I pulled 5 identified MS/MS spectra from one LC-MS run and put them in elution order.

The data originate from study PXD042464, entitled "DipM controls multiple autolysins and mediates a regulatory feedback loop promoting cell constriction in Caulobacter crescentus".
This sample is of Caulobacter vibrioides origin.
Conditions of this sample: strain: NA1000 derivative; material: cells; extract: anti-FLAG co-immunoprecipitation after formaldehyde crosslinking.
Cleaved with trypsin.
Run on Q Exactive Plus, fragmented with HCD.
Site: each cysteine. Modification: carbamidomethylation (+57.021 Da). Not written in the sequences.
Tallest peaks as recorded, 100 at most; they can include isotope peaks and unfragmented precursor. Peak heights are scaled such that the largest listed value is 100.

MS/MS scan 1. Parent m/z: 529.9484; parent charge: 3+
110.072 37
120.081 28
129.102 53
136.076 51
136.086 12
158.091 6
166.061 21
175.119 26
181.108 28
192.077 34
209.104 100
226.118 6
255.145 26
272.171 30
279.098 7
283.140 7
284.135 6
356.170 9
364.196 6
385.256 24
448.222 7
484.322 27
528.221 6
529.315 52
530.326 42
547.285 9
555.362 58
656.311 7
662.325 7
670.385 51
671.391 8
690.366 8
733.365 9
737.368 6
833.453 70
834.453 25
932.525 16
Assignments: 175.12 y1 +R, 272.17 y2 +P, 385.26 y3 +I, 484.32 y4 +V, 555.36 y5 +A, 670.39 y6 +D, 833.45 y7 +Y, 932.53 y8 +V, 690.37 y12^2, 209.10 b2 +AH, 356.17 b3 +F, 528.22 b5 +GD, 656.31 b6 +K, 158.09 y1-NH3, 255.15 y2-NH3, 737.37 b7-H2O, 181.11 a2, 279.10 int YD, 448.22 int FGDK, 110.07 imm(H), 120.08 imm(F), 136.08 imm(Y), 671.39 y6 iso1, 834.45 y7 iso1
Putative IDs: {"AHFGDKVYDAVIPR": "confident"}
Molecular formula: C73H110N20O20
Calculated monoisotopic mass: 1586.8205 Da
Error: +1.8 ppm
Observed mass: 1586.823 Da
Order not fixed by the main ion series: A1-H2, G4-D5

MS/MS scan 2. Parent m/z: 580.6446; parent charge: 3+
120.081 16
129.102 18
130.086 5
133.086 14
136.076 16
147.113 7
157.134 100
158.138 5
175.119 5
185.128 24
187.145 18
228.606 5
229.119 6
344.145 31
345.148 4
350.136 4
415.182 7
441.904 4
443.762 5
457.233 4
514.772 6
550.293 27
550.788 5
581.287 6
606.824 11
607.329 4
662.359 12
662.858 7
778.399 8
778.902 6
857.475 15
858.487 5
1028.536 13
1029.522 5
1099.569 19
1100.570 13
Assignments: 147.11 y1 +K, 857.48 y8, 1028.54 y10 +GN, 514.77 y10^2, 1099.57 y11 +A, 550.29 y11^2, 606.82 y12^2 +I, 778.40 y15^2 +DDL, 185.13 b2 +AI, 415.18 b4 +DD, 129.10 y1-H2O, 130.09 y1-NH3, 157.13 a2, 229.12 int ID, 344.15 int IDD, 158.14 a2 iso1, 345.15 int IDD iso1, 607.33 y12^2 iso1, 778.90 y15^2 iso1, 1100.57 y11 iso1
Putative IDs: {"AIDDLIAGNPDKAEAVK": "fairly confident"}
Molecular formula: C75H126N20O27
Calculated monoisotopic mass: 1738.9101 Da
Error: +1.1 ppm
Observed mass: 1738.912 Da
Order not fixed by the main ion series: A1-I2, G8-N9, P10-V16

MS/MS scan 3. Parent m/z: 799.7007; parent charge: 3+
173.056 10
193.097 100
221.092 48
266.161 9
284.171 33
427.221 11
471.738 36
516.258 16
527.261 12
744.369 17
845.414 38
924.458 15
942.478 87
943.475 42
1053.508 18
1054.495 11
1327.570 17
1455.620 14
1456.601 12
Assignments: 284.17 y2 +HK, 516.26 y4 +TM, 744.37 y6 +LD, 845.41 y7 +T, 942.48 y8 +P, 471.74 y8^2, 221.09 b2 +GY, 1327.57 b12, 1455.62 b13 +Q, 266.16 y2-H2O, 924.46 y8-H2O, 1053.51 y9-NH3, 527.26 y9-NH3^2, 193.10 a2, 173.06 int GD, 427.22 int PTLD, 943.48 y8 iso1
Putative IDs: {"GYMTTIHSYTGDQPTLDTMHK": "fairly confident"}
Molecular formula: C103H157N27O35S2
Calculated monoisotopic mass: 2396.0777 Da
Error: +1.1 ppm
Observed mass: 2396.080 Da
Order not fixed by the main ion series: G1-Y2, M3-D12, L16-D17, T18-M19, H20-K21

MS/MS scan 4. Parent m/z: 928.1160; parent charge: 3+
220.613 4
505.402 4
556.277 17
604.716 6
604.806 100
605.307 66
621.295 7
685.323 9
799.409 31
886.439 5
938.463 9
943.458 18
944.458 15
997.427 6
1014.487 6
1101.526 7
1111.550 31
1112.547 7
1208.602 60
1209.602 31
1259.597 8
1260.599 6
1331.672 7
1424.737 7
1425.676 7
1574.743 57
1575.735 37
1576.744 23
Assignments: 799.41 y8, 886.44 y9 +S, 943.46 y10 +G, 1014.49 y11 +A, 1111.55 y12 +P, 556.28 y12^2, 1208.60 y13 +P, 604.81 y13^2, 685.32 b5, 938.46 b8 +PGV, 1101.53 b9 +Y, 1259.60 b11 +TG, 1574.74 b14 +VTD, 621.30 b11-H2O^2, 605.31 y13^2 iso1, 944.46 y10 iso1, 1112.55 y12 iso1, 1209.60 y13 iso1, 1260.60 b11 iso1, 1575.74 b14 iso1, 1576.74 b14 iso2
Putative IDs: {"RMPNWPGVYTGVTDPPAGSPGAEAQAR": "fairly confident"}
Molecular formula: C121H184N36O38S
Calculated monoisotopic mass: 2781.3293 Da
Error: -1.1 ppm
Observed mass: 2781.326 Da
Order not fixed by the main ion series: R1-W5, P6-V8, T10-G11, V12-D14, P20-R27

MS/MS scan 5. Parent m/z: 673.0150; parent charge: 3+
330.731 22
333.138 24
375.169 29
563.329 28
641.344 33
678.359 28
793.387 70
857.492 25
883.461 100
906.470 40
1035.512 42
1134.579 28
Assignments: 563.33 y4, 678.36 y5 +D, 793.39 y6 +D, 906.47 y7 +I, 1035.51 y8 +E, 1134.58 y9 +V, 641.34 b5, 883.46 b7 +LE
Putative IDs: {"QRLENLEVEIDDLQFR": "fairly confident"}
Molecular formula: C87H141N25O30
Calculated monoisotopic mass: 2016.0276 Da
Error: -2.2 ppm
Observed mass: 2016.023 Da
Order not fixed by the main ion series: Q1-N5, L6-E7, L13-R16